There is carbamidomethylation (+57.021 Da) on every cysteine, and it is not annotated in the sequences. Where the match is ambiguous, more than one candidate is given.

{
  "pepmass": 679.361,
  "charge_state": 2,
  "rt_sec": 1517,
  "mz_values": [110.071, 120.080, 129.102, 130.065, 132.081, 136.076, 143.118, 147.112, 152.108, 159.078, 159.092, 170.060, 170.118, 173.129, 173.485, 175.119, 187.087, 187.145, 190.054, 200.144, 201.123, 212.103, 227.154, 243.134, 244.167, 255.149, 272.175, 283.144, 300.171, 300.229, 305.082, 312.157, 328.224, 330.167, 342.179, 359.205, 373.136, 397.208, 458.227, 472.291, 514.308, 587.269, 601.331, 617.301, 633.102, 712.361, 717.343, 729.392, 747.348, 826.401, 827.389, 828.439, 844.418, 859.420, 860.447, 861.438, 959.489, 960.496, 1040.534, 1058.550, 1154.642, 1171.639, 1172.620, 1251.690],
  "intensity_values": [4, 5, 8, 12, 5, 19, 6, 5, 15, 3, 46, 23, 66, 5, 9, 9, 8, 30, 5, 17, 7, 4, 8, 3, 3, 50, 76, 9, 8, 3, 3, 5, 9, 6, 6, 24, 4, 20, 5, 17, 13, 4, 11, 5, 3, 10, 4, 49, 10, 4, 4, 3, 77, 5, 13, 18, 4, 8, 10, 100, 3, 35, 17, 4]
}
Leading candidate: WLK[hydroxyisobutyryl]DQELSPR
Probability: 0.90
PTMs: hydroxyisobutyrylation on K3 | Monoisotopic mass: 1356.7038 Da | Intensity explained: 60% | Protein match: NADH dehydrogenase [ubiquinone] 1 beta subcomplex subunit 6 (Ndufb6, Q3UIU2) | Residues: 22-31 | Protein's organism: Mus musculus | Neutral mass: 1356.707 Da
Ion assignments: imm(W) 159.092, LS-CO internal 173.129, y1 175.119, LS internal 201.123, EL internal 243.134, y2-NH3 255.149, y2 272.175, b2 300.171, LK[hydroxyisobutyryl]-CO internal 300.229, LK[hydroxyisobutyryl] internal 328.224, K[hydroxyisobutyryl]D internal 330.167, y3-NH3 342.179, y3 359.205, DQE internal 373.136, K[hydroxyisobutyryl]DQ internal 458.227, y4 472.291, b3 514.308, K[hydroxyisobutyryl]DQE internal 587.269, y5 601.331, y6-NH3 712.361, y6 729.392, y7-H2O 826.401, y7-NH3 827.389, y7 844.418, y8-H2O 1040.534, y8 1058.550, y9 1171.639

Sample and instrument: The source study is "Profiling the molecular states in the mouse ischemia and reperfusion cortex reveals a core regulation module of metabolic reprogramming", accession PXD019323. Species sampled: Mus musculus. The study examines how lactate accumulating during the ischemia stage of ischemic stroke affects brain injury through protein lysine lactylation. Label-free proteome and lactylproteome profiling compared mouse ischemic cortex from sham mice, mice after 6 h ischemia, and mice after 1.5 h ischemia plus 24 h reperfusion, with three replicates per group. Protease for the digest: trypsin. Instrument and fragmentation method: Q Exactive Plus, HCD.